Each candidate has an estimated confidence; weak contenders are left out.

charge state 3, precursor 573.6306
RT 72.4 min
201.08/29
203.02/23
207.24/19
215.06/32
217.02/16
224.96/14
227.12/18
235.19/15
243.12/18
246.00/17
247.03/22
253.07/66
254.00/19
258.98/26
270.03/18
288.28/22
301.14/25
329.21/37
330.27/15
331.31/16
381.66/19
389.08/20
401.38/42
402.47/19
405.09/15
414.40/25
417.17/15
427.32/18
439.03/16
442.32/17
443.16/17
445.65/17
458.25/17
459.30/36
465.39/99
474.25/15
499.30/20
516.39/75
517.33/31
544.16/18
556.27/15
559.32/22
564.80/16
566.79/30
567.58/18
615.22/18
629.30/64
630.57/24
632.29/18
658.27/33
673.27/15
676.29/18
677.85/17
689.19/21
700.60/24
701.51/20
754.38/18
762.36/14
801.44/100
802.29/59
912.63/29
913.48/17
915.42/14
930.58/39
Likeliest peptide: SSIESGDIETAIDILR - 99%
Mods: none
Precursor error: -2.0 ppm
Matched intensity: 29%
Cleavages seen: 9 of 15
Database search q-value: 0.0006
Precursor neutral mass: 1717.870 Da
Assignments: 801.44 is y7; 516.39 is y4; 629.30 is y5; 802.29 is y7 13C; 401.38 is y3; 930.58 is y8; 517.33 is y4 13C; 700.60 is y6; 288.28 is y2; 676.29 is b7; 417.17 is b4

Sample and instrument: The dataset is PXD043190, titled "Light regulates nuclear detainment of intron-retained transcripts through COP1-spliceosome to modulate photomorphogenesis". Taxonomy: Arabidopsis thaliana. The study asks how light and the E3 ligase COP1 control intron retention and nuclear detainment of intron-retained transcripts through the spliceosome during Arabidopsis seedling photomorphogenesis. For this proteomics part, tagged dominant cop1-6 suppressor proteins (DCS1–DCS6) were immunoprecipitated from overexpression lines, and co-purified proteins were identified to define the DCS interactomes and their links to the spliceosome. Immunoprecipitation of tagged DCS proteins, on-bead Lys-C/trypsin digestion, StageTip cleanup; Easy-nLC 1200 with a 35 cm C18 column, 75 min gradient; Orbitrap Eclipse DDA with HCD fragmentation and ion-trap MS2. Sample conditions: genotype: DCS5 overexpression (YFP tag); treatment: immunoprecipitation bait DCS5 (YFP tag). The proteins underwent trypsin digestion. Fragmentation was carried out by HCD. The fragment scans are low resolution (about ±0.5 m/z).